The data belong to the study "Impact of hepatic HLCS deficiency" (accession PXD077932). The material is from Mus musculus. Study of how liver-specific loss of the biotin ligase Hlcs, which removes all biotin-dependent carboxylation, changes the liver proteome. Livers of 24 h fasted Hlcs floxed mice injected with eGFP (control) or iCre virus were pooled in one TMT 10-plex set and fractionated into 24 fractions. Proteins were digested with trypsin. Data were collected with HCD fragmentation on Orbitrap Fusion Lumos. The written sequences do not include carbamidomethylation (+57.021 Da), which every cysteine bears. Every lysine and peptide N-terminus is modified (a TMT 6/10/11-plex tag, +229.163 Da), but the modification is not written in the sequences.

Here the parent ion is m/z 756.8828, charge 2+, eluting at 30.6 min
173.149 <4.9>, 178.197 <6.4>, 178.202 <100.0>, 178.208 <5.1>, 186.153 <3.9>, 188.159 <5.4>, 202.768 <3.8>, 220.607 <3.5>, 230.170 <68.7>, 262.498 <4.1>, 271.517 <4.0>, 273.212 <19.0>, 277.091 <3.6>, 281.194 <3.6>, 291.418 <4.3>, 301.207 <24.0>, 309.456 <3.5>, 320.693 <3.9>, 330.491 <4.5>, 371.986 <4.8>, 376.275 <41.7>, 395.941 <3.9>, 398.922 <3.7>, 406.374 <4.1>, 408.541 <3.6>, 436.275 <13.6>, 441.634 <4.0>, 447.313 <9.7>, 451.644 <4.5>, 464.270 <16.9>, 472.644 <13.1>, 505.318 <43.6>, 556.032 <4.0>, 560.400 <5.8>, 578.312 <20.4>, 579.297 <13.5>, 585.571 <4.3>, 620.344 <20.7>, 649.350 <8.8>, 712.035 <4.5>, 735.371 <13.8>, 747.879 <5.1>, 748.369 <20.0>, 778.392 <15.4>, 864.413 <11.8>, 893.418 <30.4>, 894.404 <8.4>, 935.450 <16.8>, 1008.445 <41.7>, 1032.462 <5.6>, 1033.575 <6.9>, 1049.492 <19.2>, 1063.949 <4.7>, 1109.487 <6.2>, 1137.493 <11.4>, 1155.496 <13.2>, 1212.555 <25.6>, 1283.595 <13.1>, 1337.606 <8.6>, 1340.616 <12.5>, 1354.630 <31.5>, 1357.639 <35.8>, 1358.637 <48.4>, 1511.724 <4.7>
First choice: AYNAEDN(deam)EK
How sure: 99%
Mods: deamidation on N7 | Formula: C59[13C]8H103N13[15N]2O24 | Explained intensity: 53% | Cleavages seen: 8 of 8 | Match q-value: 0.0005 | Taxon: Mus musculus | Observed mass: 1511.751 Da
Interpreted peaks: 230.17 = cleaved tag | 505.32 = y(2) | 376.28 = y(1) | 1008.45 = b(7) | 893.42 = b(6) | 1212.56 = y(8) | 301.21 = b(1) | 620.34 = y(3) | 578.31 = b(3) | 748.37 = precursor-NH3^2 | 1049.49 = y(7) | 273.21 = a(1) | 464.27 = b(2) | 935.45 = y(6) | 778.39 = b(5) | 735.37 = y(4) | 436.28 = a(2) | 864.41 = y(5) | 1137.49 = b(8) | 649.35 = b(4) | 1109.49 = a(8) | 1032.46 = y(7)-NH3 | 747.88 = precursor-H2O^2